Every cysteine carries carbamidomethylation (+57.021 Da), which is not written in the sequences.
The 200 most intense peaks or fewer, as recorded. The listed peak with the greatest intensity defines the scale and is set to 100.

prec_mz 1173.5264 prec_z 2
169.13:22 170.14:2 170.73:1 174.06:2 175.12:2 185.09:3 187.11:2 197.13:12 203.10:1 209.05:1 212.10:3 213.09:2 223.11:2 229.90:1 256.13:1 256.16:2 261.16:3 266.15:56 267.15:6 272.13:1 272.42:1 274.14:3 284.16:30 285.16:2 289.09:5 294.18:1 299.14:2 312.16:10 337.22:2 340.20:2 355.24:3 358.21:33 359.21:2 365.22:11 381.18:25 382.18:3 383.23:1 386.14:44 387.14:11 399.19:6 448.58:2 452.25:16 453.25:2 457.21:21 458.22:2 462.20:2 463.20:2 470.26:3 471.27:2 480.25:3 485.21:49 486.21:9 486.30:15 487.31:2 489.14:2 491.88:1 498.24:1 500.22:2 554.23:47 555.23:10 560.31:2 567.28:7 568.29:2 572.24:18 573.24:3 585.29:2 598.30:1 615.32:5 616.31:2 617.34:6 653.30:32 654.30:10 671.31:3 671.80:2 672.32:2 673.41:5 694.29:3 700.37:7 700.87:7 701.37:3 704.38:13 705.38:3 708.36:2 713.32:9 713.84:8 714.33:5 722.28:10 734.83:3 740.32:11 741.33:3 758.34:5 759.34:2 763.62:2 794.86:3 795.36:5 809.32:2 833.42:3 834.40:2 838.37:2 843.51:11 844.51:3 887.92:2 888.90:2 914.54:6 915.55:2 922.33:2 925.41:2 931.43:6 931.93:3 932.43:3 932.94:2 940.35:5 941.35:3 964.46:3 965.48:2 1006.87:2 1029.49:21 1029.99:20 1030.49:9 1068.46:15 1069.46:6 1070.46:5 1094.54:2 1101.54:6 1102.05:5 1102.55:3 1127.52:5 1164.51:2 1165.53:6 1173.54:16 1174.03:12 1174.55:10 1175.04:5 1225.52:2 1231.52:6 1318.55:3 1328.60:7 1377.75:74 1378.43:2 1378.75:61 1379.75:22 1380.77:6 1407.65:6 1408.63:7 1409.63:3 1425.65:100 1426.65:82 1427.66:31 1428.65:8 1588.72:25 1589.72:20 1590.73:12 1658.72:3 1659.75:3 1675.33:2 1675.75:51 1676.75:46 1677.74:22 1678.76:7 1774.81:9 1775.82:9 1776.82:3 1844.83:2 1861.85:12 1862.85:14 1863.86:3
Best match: (ac)-MDPVSVSYPSNYMESMKPNK (very strong, 99%)
Modifications: acetylation on the N-terminus; Molecular formula: C101H156N24O34S3; Calculated mass: 2345.0378 Da; Precursor error: +0.2 ppm; Cleavages seen: 17 of 19; From protein: Krueppel-like factor 3 (KLF3, P57682); Position in protein: 14-33; Organism: Homo sapiens
Assignments: y2 261.16, y3 358.21, y4 486.30, y5 617.34, y6 704.38, y7 833.42, y8 964.46, y9 1127.52, y11 1328.60, y12 1425.65, y12^2 713.32, y13 1588.72, y13^2 794.86, y14 1675.75, y14^2 838.37, y15 1774.81, y15^2 887.92, y16 1861.85, y16^2 931.43, y18^2 1029.49, b1 174.06, b2 289.09, b3 386.14, b4 485.21, b5 572.24, b6 671.31, b7 758.34, y3-H2O 340.20, y12-H2O 1407.65, y12-NH3 1408.63, y14-NH3 1658.72, y16-NH3 1844.83, b5-H2O 554.23, b6-H2O 653.30, b7-H2O 740.32, a4 457.21, prec-H2O^2 1164.51, int(PV-CO) 169.13, int(PS) 185.09, int(VS) 187.11, int(PV) 197.13, int(PN) 212.10, int(DP) 213.09, int(SVS-H2O) 256.13, int(PVS-H2O) 266.15, int(SVS) 274.14, int(PVS) 284.16, int(PSN) 299.14, int(DPV) 312.16, int(PVSV) 383.23, int(DPVS) 399.19, int(YPSN) 462.20, int(PVSVS) 470.26, int(PV-CO) isotope 170.14, int(PVS-H2O) isotope 267.15, int(PVS) isotope 285.16, y3 isotope 359.21, b3 isotope 387.14, a4 isotope 458.22, b4 isotope 486.21, y4 isotope 487.31, b5-H2O isotope 555.23, b5 isotope 573.24, b6-H2O isotope 654.30, b6 isotope 672.32, y6 isotope 705.38, b7-H2O isotope 741.33, y16^2 isotope 931.93, y16^2 2nd isotope 932.43, y16^2 3rd isotope 932.94, y18^2 isotope 1029.99, y18^2 2nd isotope 1030.49, y12-NH3 isotope 1409.63, y12 isotope 1426.65, y12 2nd isotope 1427.66, y12 3rd isotope 1428.65, y13 isotope 1589.72, y13 2nd isotope 1590.73, y14 isotope 1676.75, y14 2nd isotope 1677.74, y14 3rd isotope 1678.76, y15 isotope 1775.82, y15 2nd isotope 1776.82, y16 isotope 1862.85, y16 2nd isotope 1863.86

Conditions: The origin of the sample is Homo sapiens. Sample conditions: treatment: SP1 motif DNA; method: label-free. Fragmentation type: HCD.